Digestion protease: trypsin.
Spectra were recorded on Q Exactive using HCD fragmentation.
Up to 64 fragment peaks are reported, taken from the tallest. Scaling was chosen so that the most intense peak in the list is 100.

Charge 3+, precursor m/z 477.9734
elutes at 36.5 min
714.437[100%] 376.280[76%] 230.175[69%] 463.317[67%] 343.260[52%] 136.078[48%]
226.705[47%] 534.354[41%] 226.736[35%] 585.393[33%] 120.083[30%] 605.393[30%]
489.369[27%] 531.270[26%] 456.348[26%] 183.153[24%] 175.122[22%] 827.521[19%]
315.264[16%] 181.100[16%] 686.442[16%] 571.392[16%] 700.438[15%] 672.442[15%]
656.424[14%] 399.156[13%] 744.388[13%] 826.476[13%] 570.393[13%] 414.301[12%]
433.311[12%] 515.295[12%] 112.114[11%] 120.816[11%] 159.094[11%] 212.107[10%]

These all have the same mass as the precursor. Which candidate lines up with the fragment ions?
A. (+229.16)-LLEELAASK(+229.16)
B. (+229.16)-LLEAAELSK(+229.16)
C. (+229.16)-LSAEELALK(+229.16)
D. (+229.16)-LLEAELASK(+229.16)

Choose A, (+229.16)-LLEELAASK(+229.16). The b and y ions that match come to 9 for A, 6 for B, 3 for C and 7 for D.

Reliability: firm
Peaks accounted for: 230.18 -> cleaved tag; 315.26 -> a1; 343.26 -> b1; 376.28 -> y1; 456.35 -> b2; 463.32 -> y2; 534.35 -> y3; 585.39 -> b3; 605.39 -> y4; 686.44 -> a4; 714.44 -> b4; 827.52 -> b5